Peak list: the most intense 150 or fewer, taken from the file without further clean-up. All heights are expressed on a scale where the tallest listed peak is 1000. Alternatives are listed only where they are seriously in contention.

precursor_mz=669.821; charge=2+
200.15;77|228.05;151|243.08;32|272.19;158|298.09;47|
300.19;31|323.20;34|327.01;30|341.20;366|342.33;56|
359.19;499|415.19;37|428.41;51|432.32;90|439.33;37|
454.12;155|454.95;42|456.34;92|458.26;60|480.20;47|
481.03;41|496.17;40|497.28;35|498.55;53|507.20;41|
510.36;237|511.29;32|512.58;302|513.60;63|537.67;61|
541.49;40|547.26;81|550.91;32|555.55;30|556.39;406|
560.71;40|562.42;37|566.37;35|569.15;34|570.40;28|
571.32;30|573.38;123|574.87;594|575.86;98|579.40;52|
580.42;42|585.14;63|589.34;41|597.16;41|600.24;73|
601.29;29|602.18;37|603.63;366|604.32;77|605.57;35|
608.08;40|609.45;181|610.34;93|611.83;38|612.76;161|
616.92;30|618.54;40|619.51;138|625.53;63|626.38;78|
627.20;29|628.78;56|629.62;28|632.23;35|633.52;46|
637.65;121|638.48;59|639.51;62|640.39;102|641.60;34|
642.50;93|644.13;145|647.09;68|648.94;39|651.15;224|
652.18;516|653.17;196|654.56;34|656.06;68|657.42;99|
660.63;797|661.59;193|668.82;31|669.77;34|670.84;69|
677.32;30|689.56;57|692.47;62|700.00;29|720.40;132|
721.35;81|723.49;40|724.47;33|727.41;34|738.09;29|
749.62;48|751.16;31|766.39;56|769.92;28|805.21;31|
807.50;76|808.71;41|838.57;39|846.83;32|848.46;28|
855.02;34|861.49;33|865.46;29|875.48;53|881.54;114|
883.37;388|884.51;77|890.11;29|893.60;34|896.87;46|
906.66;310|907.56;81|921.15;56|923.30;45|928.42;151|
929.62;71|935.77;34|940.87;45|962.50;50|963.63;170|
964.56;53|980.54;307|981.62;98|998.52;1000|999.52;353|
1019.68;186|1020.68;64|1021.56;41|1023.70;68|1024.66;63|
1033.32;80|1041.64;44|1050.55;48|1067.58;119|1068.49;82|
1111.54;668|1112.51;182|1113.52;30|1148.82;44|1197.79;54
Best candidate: NLIDYM[+15.9949]DVSPR
How sure: 99%
Other contenders: -
Modified residues: oxidation on M6
Chemical formula: C57H91N15O20S
Calculated mass: 1337.6286 Da
Explained intensity: 42%
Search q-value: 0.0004
Protein match: DNA-directed RNA polymerase subunit beta (rpoB, A0A1M5ZRY5)
Protein positions: 636-646
Organism: Butyrivibrio fibrisolvens
Order not shown by the fragments: P10-R11
Explained peaks: 200.15 a2; 228.05 b2; 272.19 y2; 323.20 b3-H2O; 341.20 b3; 359.19 y3; 439.33 b4-NH3; 456.34 b4; 458.26 y4; 547.26 y9-H2O++; 556.39 y9++; 573.38 y5; 612.76 y10++; 660.63 prec-H2O++; 720.40 y6; 721.35 y6 iso1; 766.39 b6; 883.37 y7; 884.51 y7 iso1; 962.50 b8-H2O; 980.54 b8; 981.62 b8 iso1; 998.52 y8; 999.52 y8 iso1; 1067.58 b9; 1068.49 b9 iso1; 1111.54 y9; 1112.51 y9 iso1

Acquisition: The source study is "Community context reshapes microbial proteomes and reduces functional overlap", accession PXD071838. Cleaved with trypsin. Ions fragmented via CID. Low-resolution MS/MS; allow 0.5 m/z on fragment masses.